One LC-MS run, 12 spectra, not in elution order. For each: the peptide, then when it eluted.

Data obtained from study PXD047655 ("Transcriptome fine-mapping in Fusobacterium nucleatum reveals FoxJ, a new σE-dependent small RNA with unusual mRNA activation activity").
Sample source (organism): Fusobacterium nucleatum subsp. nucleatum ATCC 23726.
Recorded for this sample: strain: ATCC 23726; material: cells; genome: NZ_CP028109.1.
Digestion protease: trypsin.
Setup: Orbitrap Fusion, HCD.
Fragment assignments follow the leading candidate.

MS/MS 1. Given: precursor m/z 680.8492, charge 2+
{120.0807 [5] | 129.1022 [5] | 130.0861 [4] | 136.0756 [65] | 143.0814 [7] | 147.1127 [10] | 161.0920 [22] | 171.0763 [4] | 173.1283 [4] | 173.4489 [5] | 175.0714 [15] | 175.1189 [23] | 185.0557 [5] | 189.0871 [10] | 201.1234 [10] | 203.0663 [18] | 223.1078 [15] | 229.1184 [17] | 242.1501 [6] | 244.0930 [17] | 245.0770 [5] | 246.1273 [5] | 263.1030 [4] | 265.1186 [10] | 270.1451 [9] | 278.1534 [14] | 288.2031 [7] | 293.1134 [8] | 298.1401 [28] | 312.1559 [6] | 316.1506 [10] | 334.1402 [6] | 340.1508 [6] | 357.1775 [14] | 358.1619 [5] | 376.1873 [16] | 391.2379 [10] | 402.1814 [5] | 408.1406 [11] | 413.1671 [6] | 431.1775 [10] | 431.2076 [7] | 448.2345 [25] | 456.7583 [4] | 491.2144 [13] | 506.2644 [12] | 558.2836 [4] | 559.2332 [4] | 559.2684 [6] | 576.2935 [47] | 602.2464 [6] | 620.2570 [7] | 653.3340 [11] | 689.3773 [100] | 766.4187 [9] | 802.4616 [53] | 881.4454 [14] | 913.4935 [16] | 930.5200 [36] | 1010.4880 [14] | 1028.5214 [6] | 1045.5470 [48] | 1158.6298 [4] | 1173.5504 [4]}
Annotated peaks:
689.3773,y5
802.4616,y6
1045.5470,y8
576.2935,y4
930.5200,y7
298.1401,b3-H2O
448.2345,y3
175.1189,y1
203.0663,b2
244.0930,int DQ
229.1184,int LD
913.4935,y7-NH3
175.0714,a2
357.1775,int LDQ
431.1775,b4
201.1234,int SL
316.1506,b3
288.2031,y2
431.2076,y3-NH3
1028.5214,y8-NH3
242.1501,int QI
413.1671,b4-H2O
559.2684,y4-NH3
402.1814,int LQC[+57.0215]
185.0557,b2-H2O
173.1283,int SL-CO
1158.6298,y9
558.2836,y4-H2O
559.2332,b5
Top candidate: DSLDQILQC[+57.0215]IR, 0.99
Apparently also in the isolation window: TSYEDLFDIMK (2+), giving y1 147.1127, b2 189.0871, y2 278.1534, y3 391.2379, y4 506.2644, y5 653.3340, y6 766.4187, y7 881.4454, y8 1010.4880, y9 1173.5504
Elution time: 111.4 minutes

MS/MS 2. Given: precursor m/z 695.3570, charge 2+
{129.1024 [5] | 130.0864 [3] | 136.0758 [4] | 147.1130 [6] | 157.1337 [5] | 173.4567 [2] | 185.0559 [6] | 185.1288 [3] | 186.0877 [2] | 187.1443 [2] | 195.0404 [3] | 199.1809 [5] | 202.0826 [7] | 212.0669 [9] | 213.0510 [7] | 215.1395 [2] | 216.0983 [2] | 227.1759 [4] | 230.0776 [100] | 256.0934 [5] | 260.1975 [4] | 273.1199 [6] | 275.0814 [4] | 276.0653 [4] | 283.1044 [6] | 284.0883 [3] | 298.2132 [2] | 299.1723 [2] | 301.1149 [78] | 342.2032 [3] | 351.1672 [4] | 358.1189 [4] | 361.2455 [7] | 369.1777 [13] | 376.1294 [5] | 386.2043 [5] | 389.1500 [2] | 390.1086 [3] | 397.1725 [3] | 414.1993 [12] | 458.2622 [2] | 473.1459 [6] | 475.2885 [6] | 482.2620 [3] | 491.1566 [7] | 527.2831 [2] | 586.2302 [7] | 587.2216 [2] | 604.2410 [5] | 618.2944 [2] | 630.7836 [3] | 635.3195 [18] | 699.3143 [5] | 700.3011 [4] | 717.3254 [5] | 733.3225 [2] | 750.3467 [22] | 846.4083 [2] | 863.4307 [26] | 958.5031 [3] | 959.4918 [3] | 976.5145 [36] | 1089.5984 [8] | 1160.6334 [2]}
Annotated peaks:
230.0776,b2
301.1149,b3
976.5145,y8
863.4307,y7
750.3467,y6
635.3195,y5
414.1993,b4
212.0669,b2-H2O
1089.5984,y9
213.0510,b2-NH3
491.1566,int DC[+57.0215]NT
361.2455,y3
202.0826,a2
273.1199,a3
283.1044,b3-H2O
475.2885,y4
147.1130,y1
129.1024,y1-H2O
376.1294,int C[+57.0215]NT
157.1337,int AI-CO
386.2043,a4
199.1809,int IL-CO
275.0814,int C[+57.0215]N
276.0653,int DC[+57.0215]
358.1189,int C[+57.0215]NT-H2O
260.1975,y2
227.1759,int IL
185.1288,int AI
284.0883,b3-NH3
959.4918,y8-NH3
390.1086,int DC[+57.0215]N
397.1725,b4-NH3
130.0864,y1-NH3
342.2032,int LLD
958.5031,y8-H2O
527.2831,b5
216.0983,int NT
618.2944,y5-NH3
389.1500,int LDC[+57.0215]
1160.6334,y10
215.1395,int TL
187.1443,int TL-CO
733.3225,y6-NH3
458.2622,y4-NH3
846.4083,y7-NH3
186.0877,int NA
299.1723,int NAI
298.2132,int AIL
Top candidate: DNAILLDC[+57.0215]NTLK, 0.99
Elution time: 79.8 minutes

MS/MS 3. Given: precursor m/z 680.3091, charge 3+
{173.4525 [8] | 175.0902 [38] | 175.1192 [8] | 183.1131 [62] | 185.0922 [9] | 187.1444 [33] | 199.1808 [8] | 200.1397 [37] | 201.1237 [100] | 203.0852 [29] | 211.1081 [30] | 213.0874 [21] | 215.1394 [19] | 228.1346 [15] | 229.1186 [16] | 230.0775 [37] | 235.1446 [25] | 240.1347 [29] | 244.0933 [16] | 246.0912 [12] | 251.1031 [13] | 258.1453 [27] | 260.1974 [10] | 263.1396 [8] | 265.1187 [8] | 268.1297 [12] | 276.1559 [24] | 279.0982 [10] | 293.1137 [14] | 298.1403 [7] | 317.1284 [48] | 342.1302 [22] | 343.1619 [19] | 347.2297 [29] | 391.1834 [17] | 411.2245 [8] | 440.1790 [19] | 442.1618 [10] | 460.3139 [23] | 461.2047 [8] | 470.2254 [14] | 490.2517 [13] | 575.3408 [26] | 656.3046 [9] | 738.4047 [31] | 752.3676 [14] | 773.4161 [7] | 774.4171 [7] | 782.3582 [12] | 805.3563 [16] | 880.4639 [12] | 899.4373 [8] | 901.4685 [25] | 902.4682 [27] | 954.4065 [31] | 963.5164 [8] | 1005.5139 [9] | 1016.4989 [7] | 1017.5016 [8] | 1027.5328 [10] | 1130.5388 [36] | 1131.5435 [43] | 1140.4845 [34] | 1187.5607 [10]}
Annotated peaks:
317.1284,b3
175.0902,a2
1140.4845,y9
954.4065,y8
203.0852,b2
258.1453,y2-H2O
276.1559,y2
342.1302,int PDE
391.1834,y3
805.3563,y13(2+)
470.2254,int PDEK
490.2517,y4
782.3582,y6
656.3046,int PDEKW
899.4373,b8
Top candidate: AMNIPDEKWGDYEVDEK, 0.99
Elution time: 79.5 minutes

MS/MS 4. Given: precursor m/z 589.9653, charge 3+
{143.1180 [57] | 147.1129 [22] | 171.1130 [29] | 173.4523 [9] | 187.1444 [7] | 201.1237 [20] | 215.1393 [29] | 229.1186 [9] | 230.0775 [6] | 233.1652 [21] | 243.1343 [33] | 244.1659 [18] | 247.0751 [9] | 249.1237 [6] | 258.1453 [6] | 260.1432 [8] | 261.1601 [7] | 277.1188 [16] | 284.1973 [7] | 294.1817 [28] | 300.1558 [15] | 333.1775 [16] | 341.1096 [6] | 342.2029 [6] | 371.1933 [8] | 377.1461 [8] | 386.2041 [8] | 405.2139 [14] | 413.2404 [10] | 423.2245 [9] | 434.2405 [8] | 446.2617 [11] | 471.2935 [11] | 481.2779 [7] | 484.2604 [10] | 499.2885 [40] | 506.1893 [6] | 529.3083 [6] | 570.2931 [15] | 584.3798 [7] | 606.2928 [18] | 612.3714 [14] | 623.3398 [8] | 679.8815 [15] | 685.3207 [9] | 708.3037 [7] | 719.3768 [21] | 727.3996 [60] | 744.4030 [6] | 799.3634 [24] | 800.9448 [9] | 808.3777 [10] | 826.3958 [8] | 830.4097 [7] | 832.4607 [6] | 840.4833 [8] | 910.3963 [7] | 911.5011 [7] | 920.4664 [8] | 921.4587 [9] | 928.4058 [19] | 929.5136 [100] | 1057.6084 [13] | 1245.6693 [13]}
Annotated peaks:
727.3996,b7
499.2885,b5
294.1817,y2
799.3634,y6
147.1129,y1
928.4058,y7
300.1558,int GEL
570.2931,y4
612.3714,b6
405.2139,y3-H2O
471.2935,a5
413.2404,int GELI
685.3207,y5
423.2245,y3
386.2041,b4
371.1933,int AGEL
840.4833,b8
377.1461,int NDF
584.3798,a6
910.3963,y7-H2O
481.2779,b5-H2O
506.1893,int ENDF
342.2029,int LID
Top candidate: KAGELIDIENDFEFK, 0.99
Elution time: 100.4 minutes

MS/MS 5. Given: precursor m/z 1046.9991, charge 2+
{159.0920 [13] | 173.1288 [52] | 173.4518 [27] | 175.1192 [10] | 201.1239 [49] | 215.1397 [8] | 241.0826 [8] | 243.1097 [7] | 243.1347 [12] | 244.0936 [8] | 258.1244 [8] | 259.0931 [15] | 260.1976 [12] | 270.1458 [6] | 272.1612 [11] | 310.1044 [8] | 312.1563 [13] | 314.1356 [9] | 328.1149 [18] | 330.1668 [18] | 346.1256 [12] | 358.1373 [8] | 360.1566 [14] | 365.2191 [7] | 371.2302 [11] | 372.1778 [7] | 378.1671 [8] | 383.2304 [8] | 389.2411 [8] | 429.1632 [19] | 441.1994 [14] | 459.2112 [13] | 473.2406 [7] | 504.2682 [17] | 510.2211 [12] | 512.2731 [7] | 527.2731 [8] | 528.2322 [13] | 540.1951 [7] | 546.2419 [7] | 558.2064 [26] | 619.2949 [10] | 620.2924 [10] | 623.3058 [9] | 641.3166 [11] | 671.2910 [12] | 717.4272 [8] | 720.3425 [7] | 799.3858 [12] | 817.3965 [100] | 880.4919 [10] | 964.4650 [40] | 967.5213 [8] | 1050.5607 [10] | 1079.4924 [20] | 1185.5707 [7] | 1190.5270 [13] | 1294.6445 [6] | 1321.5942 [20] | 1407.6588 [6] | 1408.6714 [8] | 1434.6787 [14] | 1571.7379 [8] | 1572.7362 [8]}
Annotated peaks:
817.3965,y7
173.1288,a2
201.1239,b2
964.4650,y8
558.2064,int PTDDE
1321.5942,y11
1079.4924,y9
429.1632,int PTDD
328.1149,int EES-H2O
330.1668,b3
504.2682,y4
259.0931,int EE
1434.6787,y12
441.1994,b4-H2O
360.1566,int DFP
1190.5270,y10-NH3
459.2112,b4
312.1563,b3-H2O
528.2322,b5-H2O
260.1976,y2
671.2910,int PTDDEL
346.1256,int EES
243.1347,int LE
799.3858,y7-H2O
641.3166,b6-H2O
371.2302,y3-H2O
619.2949,y5
314.1356,int PTD
358.1373,int NQD
241.0826,int EE-H2O
1572.7362,b14-H2O isotope
389.2411,y3
215.1397,int LE-CO
1571.7379,b14-H2O
244.0936,int QD
243.1097,int NQ
720.3425,y6
372.1778,int LEE
546.2419,b5
Top candidate: SLEESLLNQDFPTDDELK, 0.99
Elution time: 100.6 minutes

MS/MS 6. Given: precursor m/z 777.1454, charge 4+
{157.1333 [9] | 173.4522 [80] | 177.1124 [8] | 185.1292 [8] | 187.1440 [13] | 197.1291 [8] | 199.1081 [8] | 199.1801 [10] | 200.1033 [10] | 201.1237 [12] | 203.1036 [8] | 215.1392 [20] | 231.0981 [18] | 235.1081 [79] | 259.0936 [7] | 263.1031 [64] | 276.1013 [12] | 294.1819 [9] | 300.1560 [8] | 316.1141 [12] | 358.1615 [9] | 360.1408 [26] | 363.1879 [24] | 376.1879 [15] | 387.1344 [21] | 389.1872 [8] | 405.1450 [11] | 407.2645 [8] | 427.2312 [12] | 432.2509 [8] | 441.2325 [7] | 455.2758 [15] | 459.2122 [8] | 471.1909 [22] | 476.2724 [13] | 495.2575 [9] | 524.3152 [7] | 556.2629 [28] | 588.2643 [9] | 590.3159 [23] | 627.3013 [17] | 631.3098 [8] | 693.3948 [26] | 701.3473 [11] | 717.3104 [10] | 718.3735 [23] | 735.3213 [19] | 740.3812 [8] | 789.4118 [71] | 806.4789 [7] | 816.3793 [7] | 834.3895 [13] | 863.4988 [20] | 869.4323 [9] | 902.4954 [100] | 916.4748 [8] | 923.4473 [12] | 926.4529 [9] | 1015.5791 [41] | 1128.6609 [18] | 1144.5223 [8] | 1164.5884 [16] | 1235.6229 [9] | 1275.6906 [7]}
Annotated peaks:
902.4954,y8
235.1081,a2
789.4118,y7
263.1031,b2
1015.5791,y9
556.2629,int PTIED
360.1408,int TEE
363.1879,y3
590.3159,y5
718.3735,y6
215.1392,int IT
735.3213,b6
1128.6609,y10
231.0981,int TE
627.3013,int PTIEDA
376.1879,b3
476.2724,y4
187.1440,int IT-CO
834.3895,b7
276.1013,int GAM[+15.9949]
201.1237,int IS
316.1141,int EDA
427.2312,int IAQN
405.1450,int EGAM[+15.9949]
701.3473,y6-NH3
717.3104,b6-H2O
200.1033,int AQ
588.2643,b5-H2O
358.1615,int EEV
157.1333,int AI-CO
203.1036,int TE-CO
459.2122,int TEEV
916.4748,y17(2+)
389.1872,int GAM[+15.9949]L
300.1560,int DAI
185.1292,int AI
199.1081,int PT
197.1291,int VP
816.3793,b7-H2O
1275.6906,y11
259.0936,int EE
441.2325,int PTIE
Top candidate: DFITEEVPTIEDAIEGAM[+15.9949]LIIAQNISEK, 0.99
Elution time: 134.5 minutes

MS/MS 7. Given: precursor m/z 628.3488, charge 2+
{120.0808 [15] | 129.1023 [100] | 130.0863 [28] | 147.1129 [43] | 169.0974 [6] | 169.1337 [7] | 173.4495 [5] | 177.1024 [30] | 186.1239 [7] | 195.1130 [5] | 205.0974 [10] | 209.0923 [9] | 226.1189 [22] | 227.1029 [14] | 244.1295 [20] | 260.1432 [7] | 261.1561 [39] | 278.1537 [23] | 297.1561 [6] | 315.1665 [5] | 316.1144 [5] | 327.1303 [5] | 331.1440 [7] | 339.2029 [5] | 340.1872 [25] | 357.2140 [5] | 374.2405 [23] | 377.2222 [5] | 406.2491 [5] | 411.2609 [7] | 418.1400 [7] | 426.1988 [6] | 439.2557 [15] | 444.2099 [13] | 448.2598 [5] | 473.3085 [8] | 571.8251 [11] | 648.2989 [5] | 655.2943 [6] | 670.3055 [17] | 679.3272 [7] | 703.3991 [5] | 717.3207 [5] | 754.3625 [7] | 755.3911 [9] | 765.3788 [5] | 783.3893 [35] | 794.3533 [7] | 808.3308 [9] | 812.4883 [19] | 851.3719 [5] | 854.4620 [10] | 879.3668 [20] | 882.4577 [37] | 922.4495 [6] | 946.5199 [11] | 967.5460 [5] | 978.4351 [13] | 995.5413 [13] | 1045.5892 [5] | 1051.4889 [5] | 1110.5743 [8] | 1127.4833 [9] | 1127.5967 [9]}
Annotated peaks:
129.1023,y1-H2O
147.1129,y1
261.1561,y2
882.4577,b8
783.3893,b7
130.0863,y1-NH3
340.1872,int PEL
374.2405,y3
244.1295,y2-NH3
812.4883,y7
670.3055,b6
439.2557,int PELV
227.1029,int EP
995.5413,b9
444.2099,b4
854.4620,a8
1127.5967,y10
209.0923,int EP-H2O
755.3911,a7
1110.5743,y10-NH3
473.3085,y4
186.1239,b2
426.1988,b4-H2O
169.0974,b2-NH3
297.1561,b3-H2O
316.1144,int GEE
357.2140,y3-NH3
765.3788,b7-H2O
315.1665,b3
967.5460,a9
Top candidate: KGEEPELVLNK, 0.99
Apparently also in the isolation window: KGFEDAC[+57.0215]AVMK (2+), giving y2 278.1537, y3 377.2222, y4 448.2598, b6 648.2989, y6 679.3272, y7 794.3533, b7 808.3308, b8 879.3668, b9 978.4351, y10 1127.4833
Elution time: 54.6 minutes

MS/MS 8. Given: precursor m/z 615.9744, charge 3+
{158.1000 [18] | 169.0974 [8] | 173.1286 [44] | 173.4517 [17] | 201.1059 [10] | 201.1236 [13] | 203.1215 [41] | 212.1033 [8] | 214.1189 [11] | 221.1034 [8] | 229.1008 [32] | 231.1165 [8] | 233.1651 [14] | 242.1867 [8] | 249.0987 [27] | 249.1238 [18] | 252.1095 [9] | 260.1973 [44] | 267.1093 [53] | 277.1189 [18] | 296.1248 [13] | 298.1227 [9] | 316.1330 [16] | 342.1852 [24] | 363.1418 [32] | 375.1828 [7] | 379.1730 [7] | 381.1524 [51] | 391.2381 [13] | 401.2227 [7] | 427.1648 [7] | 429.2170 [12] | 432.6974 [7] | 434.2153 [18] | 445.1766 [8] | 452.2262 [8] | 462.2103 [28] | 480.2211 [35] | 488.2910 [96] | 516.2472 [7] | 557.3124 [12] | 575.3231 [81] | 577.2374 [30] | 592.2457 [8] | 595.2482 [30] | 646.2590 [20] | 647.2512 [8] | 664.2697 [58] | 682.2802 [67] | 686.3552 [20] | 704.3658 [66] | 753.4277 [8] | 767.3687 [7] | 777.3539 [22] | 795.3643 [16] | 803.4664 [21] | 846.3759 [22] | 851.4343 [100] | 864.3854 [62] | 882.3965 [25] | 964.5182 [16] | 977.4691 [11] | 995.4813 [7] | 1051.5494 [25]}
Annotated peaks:
851.4343,y7
488.2910,y4
575.3231,y5
682.2802,b6
704.3658,y6
864.3854,b8-H2O
664.2697,b6-H2O
267.1093,b2
381.1524,b3
260.1973,y2
173.1286,int SI-CO
480.2211,b4
229.1008,int PM
363.1418,b3-H2O
577.2374,b5-H2O
595.2482,b5
462.2103,b4-H2O
249.0987,b2-H2O
882.3965,b8
1051.5494,y9
342.1852,int PML
777.3539,b7-H2O
686.3552,y6-H2O
277.1189,int FE
249.1238,int FE-CO
964.5182,y8
316.1330,int SPM
795.3643,b7
201.1236,int SI
391.2381,y3
557.3124,y5-H2O
429.2170,int SPML
977.4691,b9-H2O
214.1189,int NV
201.1059,int PM-CO
298.1227,int SPM-H2O
252.1095,int HN
445.1766,int ESPM
242.1867,y2-H2O
452.2262,a4
767.3687,a7
995.4813,b9
432.6974,b8-H2O(2+)
Top candidate: EHNVDSISLFESPMLK, 0.99
Elution time: 98.5 minutes

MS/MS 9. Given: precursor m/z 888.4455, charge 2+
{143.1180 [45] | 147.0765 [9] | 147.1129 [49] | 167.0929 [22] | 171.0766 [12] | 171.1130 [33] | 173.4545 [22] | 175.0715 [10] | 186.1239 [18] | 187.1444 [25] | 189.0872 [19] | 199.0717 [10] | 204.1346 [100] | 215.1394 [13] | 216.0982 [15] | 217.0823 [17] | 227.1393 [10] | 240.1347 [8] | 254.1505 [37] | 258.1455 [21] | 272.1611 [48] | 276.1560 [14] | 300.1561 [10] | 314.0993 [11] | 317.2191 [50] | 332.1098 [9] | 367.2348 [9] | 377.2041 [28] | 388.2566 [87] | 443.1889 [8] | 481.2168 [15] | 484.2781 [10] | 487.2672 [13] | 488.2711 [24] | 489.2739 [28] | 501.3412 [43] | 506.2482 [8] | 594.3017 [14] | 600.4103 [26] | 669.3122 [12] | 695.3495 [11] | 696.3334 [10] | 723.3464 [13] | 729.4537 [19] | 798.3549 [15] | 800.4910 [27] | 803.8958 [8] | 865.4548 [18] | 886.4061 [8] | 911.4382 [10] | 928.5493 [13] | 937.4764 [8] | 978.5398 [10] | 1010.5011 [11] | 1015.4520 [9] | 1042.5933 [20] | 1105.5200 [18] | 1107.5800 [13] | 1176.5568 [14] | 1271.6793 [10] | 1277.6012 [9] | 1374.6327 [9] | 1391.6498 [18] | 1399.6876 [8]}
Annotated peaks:
204.1346,y2
388.2566,y4
317.2191,y3
147.1129,y1
501.3412,y5
800.4910,y8
600.4103,y6
1042.5933,y10
729.4537,y7
186.1239,y2-H2O
928.5493,y9
300.1561,int AEV
175.0715,b2
147.0765,a2
443.1889,int NQAE
Top candidate: SSNTDTQNQAEVIALGK, 0.99
Elution time: 68.6 minutes

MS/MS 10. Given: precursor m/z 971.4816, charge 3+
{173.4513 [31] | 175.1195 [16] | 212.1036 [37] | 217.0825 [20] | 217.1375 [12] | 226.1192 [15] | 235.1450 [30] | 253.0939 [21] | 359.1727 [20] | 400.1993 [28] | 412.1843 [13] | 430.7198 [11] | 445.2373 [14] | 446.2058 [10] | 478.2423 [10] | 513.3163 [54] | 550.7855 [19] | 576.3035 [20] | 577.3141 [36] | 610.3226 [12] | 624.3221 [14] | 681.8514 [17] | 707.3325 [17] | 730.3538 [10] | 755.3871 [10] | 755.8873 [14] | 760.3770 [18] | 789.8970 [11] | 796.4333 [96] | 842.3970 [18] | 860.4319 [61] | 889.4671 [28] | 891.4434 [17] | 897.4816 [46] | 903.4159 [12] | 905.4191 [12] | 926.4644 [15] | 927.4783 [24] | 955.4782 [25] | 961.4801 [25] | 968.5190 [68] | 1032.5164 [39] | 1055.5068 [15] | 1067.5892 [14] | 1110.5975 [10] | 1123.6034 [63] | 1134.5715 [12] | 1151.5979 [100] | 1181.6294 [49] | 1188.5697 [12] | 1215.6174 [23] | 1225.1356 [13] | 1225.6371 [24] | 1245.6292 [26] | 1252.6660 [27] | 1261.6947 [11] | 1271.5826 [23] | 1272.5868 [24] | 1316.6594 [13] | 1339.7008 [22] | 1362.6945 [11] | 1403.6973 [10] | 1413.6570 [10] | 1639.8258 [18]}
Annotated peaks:
1151.5979,b10
796.4333,y8-CH4SO
968.5190,y10-CH4SO
1123.6034,a10
860.4319,y8
513.3163,y5-CH4SO
1181.6294,y13-CH4SO
897.4816,y9-CH4SO
1032.5164,y10
577.3141,y5
235.1450,a2
400.1993,b3
1252.6660,y14-CH4SO
1245.6292,y13
955.4782,b8
961.4801,y9
927.4783,a8
1339.7008,y15-CH4SO
576.3035,b10(2+)
359.1727,int PNF
842.3970,b7
891.4434,b17(2+)
681.8514,b12(2+)
175.1195,y1
755.8873,b13(2+) isotope
1067.5892,y11-CH4SO
1316.6594,y14
1134.5715,b10-NH3
789.8970,b14-H2O(2+)
1362.6945,b12
430.7198,y8(2+)
755.3871,b13(2+)
446.2058,int PNFS
1403.6973,y15
478.2423,b8(2+)
Top candidate: YVHDNGRLPVPNFSAGGVATPADAALM[+15.9949]R, 0.90
Elution time: 87.8 minutes

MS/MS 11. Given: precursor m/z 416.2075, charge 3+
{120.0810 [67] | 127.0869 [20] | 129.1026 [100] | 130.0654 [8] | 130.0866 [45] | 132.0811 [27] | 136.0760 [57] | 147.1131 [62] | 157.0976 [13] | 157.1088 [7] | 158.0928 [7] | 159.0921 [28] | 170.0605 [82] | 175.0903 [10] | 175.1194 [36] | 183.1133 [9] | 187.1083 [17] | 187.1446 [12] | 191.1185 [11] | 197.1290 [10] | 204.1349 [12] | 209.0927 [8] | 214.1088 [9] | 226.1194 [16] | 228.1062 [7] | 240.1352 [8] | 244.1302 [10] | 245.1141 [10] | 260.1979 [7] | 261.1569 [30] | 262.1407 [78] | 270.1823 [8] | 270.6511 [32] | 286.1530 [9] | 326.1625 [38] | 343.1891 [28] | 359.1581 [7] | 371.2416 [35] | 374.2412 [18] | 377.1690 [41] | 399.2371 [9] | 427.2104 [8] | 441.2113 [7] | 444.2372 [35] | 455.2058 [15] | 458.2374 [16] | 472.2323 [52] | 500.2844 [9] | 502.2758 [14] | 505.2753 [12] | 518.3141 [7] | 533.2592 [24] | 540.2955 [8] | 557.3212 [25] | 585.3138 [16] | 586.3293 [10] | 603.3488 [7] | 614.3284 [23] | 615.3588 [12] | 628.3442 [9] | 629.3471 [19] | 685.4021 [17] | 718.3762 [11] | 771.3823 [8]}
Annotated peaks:
129.1026,y1-H2O
262.1407,y2
147.1131,y1
472.2323,b3
130.0866,y1-NH3
377.1690,y3
326.1625,b2-NH3
444.2372,a3
343.1891,b2
159.0921,W immonium
557.3212,a4
533.2592,y5
585.3138,b4
455.2058,b3-NH3
245.1141,y2-NH3
244.1302,y2-H2O
399.2371,int REI
771.3823,b6
228.1062,b3-NH3(2+)
359.1581,y3-H2O
Top candidate: WREIEGVDDK, 0.99
Elution time: 51.3 minutes

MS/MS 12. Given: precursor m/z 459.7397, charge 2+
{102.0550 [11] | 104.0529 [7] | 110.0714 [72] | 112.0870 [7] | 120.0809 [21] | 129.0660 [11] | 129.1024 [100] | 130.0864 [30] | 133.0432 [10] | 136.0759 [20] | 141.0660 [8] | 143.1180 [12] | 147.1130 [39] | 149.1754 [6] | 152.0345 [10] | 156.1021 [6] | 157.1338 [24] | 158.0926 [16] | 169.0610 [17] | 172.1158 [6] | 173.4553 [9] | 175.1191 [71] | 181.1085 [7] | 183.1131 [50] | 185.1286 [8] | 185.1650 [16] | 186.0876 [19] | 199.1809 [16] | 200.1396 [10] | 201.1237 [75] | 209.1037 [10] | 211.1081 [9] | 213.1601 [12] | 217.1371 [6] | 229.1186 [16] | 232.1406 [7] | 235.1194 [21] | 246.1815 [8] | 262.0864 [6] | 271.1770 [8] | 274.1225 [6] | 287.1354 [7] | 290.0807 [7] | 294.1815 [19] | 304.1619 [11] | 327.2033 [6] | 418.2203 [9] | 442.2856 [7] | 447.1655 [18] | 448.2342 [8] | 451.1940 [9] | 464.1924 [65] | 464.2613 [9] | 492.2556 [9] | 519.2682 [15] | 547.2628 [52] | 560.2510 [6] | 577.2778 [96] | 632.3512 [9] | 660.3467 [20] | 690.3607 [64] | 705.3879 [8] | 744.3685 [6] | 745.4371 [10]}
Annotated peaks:
577.2778,y4
201.1237,a2
175.1191,y1
464.1924,y3
690.3607,y5
447.1655,y3-NH3
229.1186,b2
158.0926,y1-NH3
304.1619,y2
102.0550,a1
133.0432,C(cam) immonium
211.1081,b2-H2O
287.1354,y2-NH3
112.0870,R-NH3 immonium
560.2510,y4-NH3
Top candidate: EVILC[+57.0215]ER, 0.99
Elution time: 50.3 minutes